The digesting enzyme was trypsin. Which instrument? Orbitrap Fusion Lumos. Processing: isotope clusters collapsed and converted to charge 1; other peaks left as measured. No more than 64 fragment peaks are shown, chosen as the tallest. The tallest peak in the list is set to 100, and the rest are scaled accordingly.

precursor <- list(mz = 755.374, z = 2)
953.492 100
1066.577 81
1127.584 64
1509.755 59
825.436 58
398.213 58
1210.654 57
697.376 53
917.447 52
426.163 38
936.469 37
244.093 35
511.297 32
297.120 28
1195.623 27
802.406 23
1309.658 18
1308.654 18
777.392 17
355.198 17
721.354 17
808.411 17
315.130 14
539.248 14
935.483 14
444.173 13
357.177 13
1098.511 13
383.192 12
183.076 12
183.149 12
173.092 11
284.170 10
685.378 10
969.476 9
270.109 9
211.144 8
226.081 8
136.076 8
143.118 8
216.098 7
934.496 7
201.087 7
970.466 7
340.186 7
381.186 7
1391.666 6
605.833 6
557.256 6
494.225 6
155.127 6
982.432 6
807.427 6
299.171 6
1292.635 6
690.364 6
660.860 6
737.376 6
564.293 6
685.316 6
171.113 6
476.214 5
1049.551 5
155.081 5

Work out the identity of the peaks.
y(1) 155.127; y(2) 284.170; y(3) 398.213; y(4) 511.297; y(5) 697.376; y(6) 825.436; y(7) 953.492; y(8) 1066.577; y(9) 1195.623; y(10) 1309.658; b(2) 201.087; b(3) 315.130; b(4) 444.173; b(5) 557.256; b(6) 685.316; y(3)-NH3 381.186; y(6)-H2O 807.427; y(6)-NH3 808.411; y(7)-H2O 935.483; y(7)-NH3 936.469; y(8)-NH3 1049.551; y(10)-NH3 1292.635; b(2)-H2O 183.076; b(3)-H2O 297.120; b(4)-H2O 426.163; b(5)-H2O 539.248; b(8)-NH3 982.432; a(2) 173.092; precursor 1509.755; int. NE-CO 216.098; int. NE-H2O 226.081; int. NE 244.093; int. NEL 357.177

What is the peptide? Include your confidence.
{"EANELQQWINEK[Label:13C(6)15N(2)]": "99%"}

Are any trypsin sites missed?
The peptide contains none.

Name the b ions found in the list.
b2, b3, b4, b5 and b6.

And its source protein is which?
Spectrin alpha chain, non-erythrocytic 1 (SPTAN1, Q13813), residues 1099 to 1110.

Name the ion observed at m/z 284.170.
mz=284.170; ion=y(2); description=the last 2 residues (EK), charge 1+